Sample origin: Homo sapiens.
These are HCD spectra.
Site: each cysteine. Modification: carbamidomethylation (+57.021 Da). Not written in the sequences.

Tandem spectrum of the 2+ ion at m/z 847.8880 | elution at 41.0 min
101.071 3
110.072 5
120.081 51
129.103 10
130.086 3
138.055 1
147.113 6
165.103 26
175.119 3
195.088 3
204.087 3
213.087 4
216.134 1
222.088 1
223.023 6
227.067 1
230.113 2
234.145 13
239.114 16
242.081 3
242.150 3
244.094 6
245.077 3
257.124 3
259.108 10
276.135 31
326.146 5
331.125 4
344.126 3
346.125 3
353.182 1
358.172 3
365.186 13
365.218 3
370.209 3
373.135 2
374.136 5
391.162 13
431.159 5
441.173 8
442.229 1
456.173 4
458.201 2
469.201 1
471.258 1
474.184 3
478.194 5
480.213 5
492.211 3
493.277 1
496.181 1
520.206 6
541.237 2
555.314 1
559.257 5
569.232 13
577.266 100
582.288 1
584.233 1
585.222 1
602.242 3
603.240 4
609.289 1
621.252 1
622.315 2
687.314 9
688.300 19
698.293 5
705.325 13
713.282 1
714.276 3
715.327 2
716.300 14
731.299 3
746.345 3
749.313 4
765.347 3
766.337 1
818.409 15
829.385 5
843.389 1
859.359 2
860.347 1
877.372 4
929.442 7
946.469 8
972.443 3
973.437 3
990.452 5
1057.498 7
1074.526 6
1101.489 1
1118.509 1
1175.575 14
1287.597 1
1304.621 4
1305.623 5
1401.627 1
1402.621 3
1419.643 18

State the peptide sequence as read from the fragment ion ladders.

The neutral mass of the precursor (m/z 847.8880, 2+) is 1693.761 Da.

y ladder, starting at 19.018 for water plus a proton, read from the C-terminus:
y1 147.113: +128.095 = K
y2 234.145: +87.032 = S
y3 365.186: +131.041 = M
y4 480.213: +115.027 = D
y5 577.266: +97.053 = P
y6 705.325: +128.059 = Q
y7 818.409: +113.084 = L/I
y8 946.469: +128.060 = Q
y9 1074.526: +128.057 = Q
y10 1175.575: +101.049 = T
y11 1304.621: +129.046 = E
y12 1419.643: +115.022 = D
Delta mass, final y ion to intact peptide (MH+): 275.13 = a gap that may be F + Q, or K + M(+15.99) (this step gives no order)

The b ladder begins at 1.007 (a proton) and is read from the N-terminus:
b2 276.135: +275.128 = a gap that may be F + Q, or K + M(+15.99) (this step gives no order)
b3 391.162: +115.027 = D
b4 520.206: +129.044 = E
b5 621.252: +101.046 = T
b6 749.313: +128.061 = Q
b7 877.372: +128.059 = Q
b8 990.452: +113.080 = L/I
b9 1118.509: +128.057 = Q

Putting the steps together: [275.128]DETQQLQPDMSK. This is not a full sequence. Any L could be I.

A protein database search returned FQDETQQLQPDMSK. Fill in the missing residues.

FQ weighs 275.127, for the gap of 275.128.
Total: 1693.762 Da calculated, 1693.761 Da from the precursor.

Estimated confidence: almost certain, 99%
Ion assignments:
101.07	Imm-Q
120.08	Imm-F
129.10	y1-H2O
130.09	y1-NH3
147.11	y1
213.09	internal-PD
216.13	y2-H2O
227.07	internal-DE-H2O
230.11	internal-TQ
234.15	y2
242.15	internal-QL
244.09	internal-QD
245.08	internal-DE
257.12	internal-QQ
259.11	b2-NH3
276.14	b2
344.13	internal-PDM
346.13	internal-DET
358.17	internal-TQQ
365.19	y3
370.21	internal-QQL
373.14	internal-QDE
374.14	b3-NH3
391.16	b3
431.16	internal-PDMS
471.26	internal-TQQL
474.18	internal-QDET
480.21	y4
492.21	a4
520.21	b4
559.26	y5-H2O
577.27	y5
603.24	b5-H2O
621.25	b5
687.31	y6-H2O
688.30	y6-NH3
705.33	y6
731.30	b6-H2O
749.31	b6
765.35	y13-H2O^2
818.41	y7
859.36	b7-H2O
860.35	b7-NH3
877.37	b7
929.44	y8-NH3
946.47	y8
972.44	b8-H2O
990.45	b8
1057.50	y9-NH3
1074.53	y9
1101.49	b9-NH3
1118.51	b9
1175.58	y10
1287.60	y11-NH3
1304.62	y11
1305.62	y11 M+1
1401.63	y12-H2O
1402.62	y12-NH3
1419.64	y12